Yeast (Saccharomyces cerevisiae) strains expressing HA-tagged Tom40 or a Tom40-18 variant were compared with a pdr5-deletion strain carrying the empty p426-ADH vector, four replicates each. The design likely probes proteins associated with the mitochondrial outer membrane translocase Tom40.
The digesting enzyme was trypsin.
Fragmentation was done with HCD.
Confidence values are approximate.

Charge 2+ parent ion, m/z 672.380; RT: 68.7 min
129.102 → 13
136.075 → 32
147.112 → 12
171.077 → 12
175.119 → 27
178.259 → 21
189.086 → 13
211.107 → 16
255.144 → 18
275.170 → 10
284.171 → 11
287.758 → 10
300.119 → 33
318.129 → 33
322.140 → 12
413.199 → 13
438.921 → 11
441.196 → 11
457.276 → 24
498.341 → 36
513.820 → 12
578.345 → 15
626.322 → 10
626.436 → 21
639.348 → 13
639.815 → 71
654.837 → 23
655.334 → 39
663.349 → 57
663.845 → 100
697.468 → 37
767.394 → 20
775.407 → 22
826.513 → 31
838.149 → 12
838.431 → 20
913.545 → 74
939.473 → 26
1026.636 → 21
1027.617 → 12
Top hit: TSELSEAKPLIR (prob. 0.99)
Bond coverage: 8 of 11
Specificity: one end was not made by the enzyme
Order taken from the database: T1-S2, P9-I11
Peak identities:
913.545,y8
697.468,y6
498.341,y4
318.129,b3
300.119,b3-H2O
826.513,y7
175.119,y1
457.276,y8 2+
626.436,y5
1026.636,y9
578.345,y10 2+
413.199,b4-H2O
189.086,b2
513.820,y9 2+
171.077,b2-H2O